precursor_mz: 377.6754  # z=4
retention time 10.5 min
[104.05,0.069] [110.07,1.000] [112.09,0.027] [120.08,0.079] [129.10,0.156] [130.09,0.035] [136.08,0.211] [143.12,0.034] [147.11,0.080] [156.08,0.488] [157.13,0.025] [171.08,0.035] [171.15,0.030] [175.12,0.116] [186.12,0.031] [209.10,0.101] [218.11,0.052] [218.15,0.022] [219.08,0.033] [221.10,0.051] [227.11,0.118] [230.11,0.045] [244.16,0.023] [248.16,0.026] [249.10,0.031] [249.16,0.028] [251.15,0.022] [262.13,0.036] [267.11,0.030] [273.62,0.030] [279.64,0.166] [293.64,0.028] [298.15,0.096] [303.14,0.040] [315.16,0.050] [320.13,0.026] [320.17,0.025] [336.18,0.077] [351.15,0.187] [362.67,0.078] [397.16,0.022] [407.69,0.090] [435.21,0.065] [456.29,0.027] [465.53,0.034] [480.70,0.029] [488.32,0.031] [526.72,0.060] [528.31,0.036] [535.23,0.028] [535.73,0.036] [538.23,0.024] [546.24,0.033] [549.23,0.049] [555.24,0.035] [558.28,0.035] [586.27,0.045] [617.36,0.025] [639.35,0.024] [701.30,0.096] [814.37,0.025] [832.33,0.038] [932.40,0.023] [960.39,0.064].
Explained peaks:
y1: 156.08
y2: 227.11
y3: 298.15
y4: 435.21
y4²⁺: 218.11
y11³⁺: 465.53
b6: 814.37
b6²⁺: 407.69
y2-H2O: 209.10
y5-NH3: 546.24
y5-NH3²⁺: 273.62
a2: 249.16
internal EH-H2O: 249.10
internal EH: 267.11
internal YR: 320.17
internal MQH: 397.16
internal YREH: 586.27
M immonium: 104.05
H immonium: 110.07
R-NH3 immonium: 112.09
Y immonium: 136.08
Best hit: LYREHDMQHAAH [99%]
Modifications: none; Elemental formula: C64H94N22O19S; Precursor mass error: -4.1 ppm; Explained intensity: 54%; From protein: DUF465 domain-containing protein (NITMOv2_1470, A0A0K2GBD3); Precursor neutral mass: 1506.672 Da

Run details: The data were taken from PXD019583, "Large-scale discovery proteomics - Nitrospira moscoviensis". Sampled organism(s): Nitrospira moscoviensis. Sample conditions: run type: fraction series; strain: M-1; genome: NZ_CP011801.1; material: cells; medium: NOB mineral salts medium with nitrite; setting: membrane bioreactor, steady state; extract: soluble protein fraction, high pH reversed-phase fractionated; fraction: high pH fraction 3. Enzyme used for proteolysis: trypsin. Analysis was carried out on Q Exactive.